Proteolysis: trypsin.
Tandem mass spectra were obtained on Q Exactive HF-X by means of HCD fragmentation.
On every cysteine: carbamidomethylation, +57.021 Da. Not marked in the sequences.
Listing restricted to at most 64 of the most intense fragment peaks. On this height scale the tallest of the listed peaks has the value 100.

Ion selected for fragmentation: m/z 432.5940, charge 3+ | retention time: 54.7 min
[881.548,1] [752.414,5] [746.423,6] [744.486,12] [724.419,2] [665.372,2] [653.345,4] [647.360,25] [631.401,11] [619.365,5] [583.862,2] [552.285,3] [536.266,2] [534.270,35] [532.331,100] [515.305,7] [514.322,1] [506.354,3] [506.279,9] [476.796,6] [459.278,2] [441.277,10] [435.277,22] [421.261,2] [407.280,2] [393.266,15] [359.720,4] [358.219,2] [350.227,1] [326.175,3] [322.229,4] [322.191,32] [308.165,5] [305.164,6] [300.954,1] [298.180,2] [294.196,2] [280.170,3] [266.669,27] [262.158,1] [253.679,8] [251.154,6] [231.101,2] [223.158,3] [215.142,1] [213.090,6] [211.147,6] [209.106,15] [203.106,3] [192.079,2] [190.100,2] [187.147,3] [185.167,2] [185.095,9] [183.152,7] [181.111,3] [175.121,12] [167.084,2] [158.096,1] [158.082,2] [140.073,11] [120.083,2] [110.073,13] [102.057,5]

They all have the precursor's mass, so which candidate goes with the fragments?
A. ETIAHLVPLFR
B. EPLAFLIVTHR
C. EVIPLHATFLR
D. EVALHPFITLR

Final answer: A, ETIAHLVPLFR. For the b and y ions, the match counts are 14 for A, 2 for B, 3 for C and 3 for D.

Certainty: very strong, 99%
Annotated peaks:
175.12 y1
322.19 y2
435.28 y3
532.33 y4
266.67 y4^2+
631.40 y5
744.49 y6
881.55 y7
441.28 y7^2+
476.80 y8^2+
583.86 y10^2+
231.10 b2
552.29 b5
665.37 b6
158.10 y1-NH3
305.16 y2-NH3
514.32 y4-H2O
515.31 y4-NH3
213.09 b2-H2O
326.18 b3-H2O
534.27 b5-H2O
647.36 b6-H2O
746.42 b7-H2O
102.06 a1
203.11 a2
181.11 internal AH-CO
183.15 internal PL-CO
187.15 internal TI-CO
209.11 internal AH
211.15 internal PL
215.14 internal TI
223.16 internal HL-CO
251.15 internal HL
358.22 internal PLF
421.26 internal AHLV
110.07 imm H
120.08 imm F